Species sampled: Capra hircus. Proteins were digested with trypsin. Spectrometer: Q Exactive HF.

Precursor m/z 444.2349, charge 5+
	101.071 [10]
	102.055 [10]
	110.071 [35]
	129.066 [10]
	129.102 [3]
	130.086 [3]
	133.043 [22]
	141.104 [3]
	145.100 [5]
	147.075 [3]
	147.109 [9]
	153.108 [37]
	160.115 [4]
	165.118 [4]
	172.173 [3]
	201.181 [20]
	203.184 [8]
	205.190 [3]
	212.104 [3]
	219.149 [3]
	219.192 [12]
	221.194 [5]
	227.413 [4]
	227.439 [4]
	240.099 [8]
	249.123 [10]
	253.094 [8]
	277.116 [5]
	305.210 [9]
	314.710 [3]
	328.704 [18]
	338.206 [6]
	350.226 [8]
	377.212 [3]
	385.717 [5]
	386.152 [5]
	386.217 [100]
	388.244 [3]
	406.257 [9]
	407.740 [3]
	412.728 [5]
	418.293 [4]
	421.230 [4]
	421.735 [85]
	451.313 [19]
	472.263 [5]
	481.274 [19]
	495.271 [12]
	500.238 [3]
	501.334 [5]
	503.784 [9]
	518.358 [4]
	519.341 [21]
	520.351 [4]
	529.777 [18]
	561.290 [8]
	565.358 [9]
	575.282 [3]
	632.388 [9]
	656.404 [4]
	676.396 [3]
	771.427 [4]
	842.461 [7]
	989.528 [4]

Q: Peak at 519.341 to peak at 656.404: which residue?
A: Gap: 137.063 | Match: histidine (H) | Residue mass: 137.059

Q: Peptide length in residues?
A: It contains 13 residues.

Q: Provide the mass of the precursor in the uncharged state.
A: Taking the proton mass 1.00728 off the m/z and then multiplying by 5 gives 2216.138 Da.

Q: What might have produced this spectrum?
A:
1. [iTRAQ8plex]-TLHDAFC[Carbamidomethyl]VFEQNK[iTRAQ8plex], probability 99%

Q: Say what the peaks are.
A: 386.22 = b_4 2+, 421.74 = b_5 2+, 110.07 = H immonium, 133.04 = C(cam) immonium, 519.34 = b_2, 451.31 = y_1, 328.70 = b_3 2+, 495.27 = b_6 2+, 249.12 = FE-CO internal, 101.07 = Q immonium, 102.06 = E immonium, 305.21 = intact tag, 406.26 = b_1, 565.36 = y_2, 253.09 = HD internal, 842.46 = b_5, 412.73 = b_5-H2O 2+, 501.33 = b_2-H2O, 277.12 = FE internal, 771.43 = b_4, 989.53 = b_6, 656.40 = b_3, 676.40 = y_3-NH3, 377.21 = b_4-H2O 2+, 575.28 = b_7 2+

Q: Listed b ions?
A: b1, b2, b3, b4, b5, b6 and b7.